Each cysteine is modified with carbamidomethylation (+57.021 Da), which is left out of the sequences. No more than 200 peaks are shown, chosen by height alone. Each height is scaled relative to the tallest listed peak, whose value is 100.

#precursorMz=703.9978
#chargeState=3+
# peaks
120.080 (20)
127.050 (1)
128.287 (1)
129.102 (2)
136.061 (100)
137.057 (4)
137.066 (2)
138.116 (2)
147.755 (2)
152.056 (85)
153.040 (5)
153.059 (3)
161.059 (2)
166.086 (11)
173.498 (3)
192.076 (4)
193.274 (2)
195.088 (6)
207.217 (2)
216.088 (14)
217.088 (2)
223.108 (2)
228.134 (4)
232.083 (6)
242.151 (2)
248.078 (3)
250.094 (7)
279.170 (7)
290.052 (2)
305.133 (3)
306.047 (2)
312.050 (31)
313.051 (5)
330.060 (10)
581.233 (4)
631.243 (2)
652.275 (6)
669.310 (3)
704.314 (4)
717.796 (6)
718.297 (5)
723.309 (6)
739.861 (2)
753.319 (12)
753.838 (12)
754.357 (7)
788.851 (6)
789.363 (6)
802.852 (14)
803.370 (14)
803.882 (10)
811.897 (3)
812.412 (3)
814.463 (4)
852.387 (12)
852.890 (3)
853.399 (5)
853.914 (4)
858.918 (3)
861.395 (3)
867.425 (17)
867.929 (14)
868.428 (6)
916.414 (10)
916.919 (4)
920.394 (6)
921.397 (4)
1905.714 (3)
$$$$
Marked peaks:
y1: 166.086
y2: 279.170
b2: 195.088
b5: 581.233
b6: 652.275
b7: 723.309
b12++: 717.796
b13++: 753.319
b14++: 802.852
b15++: 852.387
b16++: 916.414
b3-H2O: 305.133
b9-H3PO4: 920.394
b11-NH3++: 631.243
b16-H3PO4++: 867.425
immonium F: 120.080
b12++ iso1: 718.297
b15++ iso1: 852.890
b15++ iso2: 853.399
b15++ iso3: 853.914
b16-H3PO4++ iso1: 867.929
b16-H3PO4++ iso2: 868.428
b16++ iso1: 916.919
b9-H3PO4 iso1: 921.397
Peptide: HGQEEAAQS[+79.9663]PYRAVVQIF
How sure: confident, 99%
PTMs: phosphorylation on S9 | Cleavages seen: 10 of 17 | Protein's organism: Homo sapiens | Precursor neutral mass: 2108.972 Da | Order not fixed by the main ion series: H1-G2, Q3-E5, Q8-R12

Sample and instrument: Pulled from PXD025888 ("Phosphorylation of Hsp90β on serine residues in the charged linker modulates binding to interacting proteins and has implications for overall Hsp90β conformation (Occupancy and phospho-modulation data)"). The material is from Homo sapiens. The peptides were measured on Orbitrap Fusion.